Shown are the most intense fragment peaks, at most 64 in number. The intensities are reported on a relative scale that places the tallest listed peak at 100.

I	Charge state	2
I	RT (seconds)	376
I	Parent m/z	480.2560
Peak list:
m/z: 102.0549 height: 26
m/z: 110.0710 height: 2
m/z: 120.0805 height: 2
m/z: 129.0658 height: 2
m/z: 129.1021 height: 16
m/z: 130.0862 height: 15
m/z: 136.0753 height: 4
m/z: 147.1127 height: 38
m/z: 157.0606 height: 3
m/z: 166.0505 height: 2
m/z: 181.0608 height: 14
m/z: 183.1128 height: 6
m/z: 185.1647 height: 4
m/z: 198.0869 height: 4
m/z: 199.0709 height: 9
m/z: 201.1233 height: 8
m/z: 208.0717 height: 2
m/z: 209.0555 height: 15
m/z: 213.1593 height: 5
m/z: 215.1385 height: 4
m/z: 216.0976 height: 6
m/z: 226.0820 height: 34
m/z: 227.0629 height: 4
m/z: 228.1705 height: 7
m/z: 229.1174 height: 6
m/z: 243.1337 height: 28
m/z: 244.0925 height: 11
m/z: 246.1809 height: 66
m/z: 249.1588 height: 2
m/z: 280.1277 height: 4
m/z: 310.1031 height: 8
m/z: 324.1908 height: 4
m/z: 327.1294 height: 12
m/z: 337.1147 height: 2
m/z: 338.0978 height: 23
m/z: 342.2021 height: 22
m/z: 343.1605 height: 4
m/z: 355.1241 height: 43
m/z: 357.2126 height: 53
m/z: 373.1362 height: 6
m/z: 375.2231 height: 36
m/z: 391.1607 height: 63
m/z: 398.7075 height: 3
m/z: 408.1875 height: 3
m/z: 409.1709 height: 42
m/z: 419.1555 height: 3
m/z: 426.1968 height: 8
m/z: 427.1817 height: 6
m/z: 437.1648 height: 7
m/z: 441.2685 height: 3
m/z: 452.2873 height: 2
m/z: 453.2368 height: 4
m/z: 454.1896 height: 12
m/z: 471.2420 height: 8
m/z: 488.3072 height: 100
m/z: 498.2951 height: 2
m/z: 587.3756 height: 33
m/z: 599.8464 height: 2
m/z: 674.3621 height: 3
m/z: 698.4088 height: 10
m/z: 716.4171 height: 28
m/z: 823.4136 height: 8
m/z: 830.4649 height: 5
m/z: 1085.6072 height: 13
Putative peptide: ENEVIEVK (0.99)
Modifications: none; Molecular formula: C41H70N10O16; Calculated mass: 958.4971 Da; Explained intensity: 69%
Assignments:
m/z 147.1127: y1
m/z 246.1809: y2
m/z 375.2231: y3
m/z 488.3072: y4
m/z 587.3756: y5
m/z 716.4171: y6
m/z 830.4649: y7
m/z 244.0925: b2
m/z 373.1362: b3
m/z 129.1021: y1-18
m/z 130.0862: y1-17
m/z 228.1705: y2-18
m/z 357.2126: y3-18
m/z 698.4088: y6-18
m/z 226.0820: b2-18
m/z 227.0629: b2-17
m/z 355.1241: b3-18
m/z 454.1896: b4-18
m/z 102.0549: a1
m/z 216.0976: a2
m/z 185.1647: int(VI-28)
m/z 201.1233: int(EV-28)
m/z 213.1593: int(VI)
m/z 215.1385: int(IE-28)
m/z 229.1174: int(EV)
m/z 243.1337: int(IE)
m/z 324.1908: int(EVI-18)
m/z 342.2021: int(EVI)
m/z 343.1605: int(NEV)
m/z 441.2685: int(VIEV)
m/z 471.2420: int(EVIE)

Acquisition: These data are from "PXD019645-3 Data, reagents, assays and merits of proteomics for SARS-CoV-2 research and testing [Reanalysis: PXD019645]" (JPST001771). The sample: material: cells. Proteolysis was carried out with trypsin. The mass spectrometer used for acquisition was Orbitrap Fusion Lumos.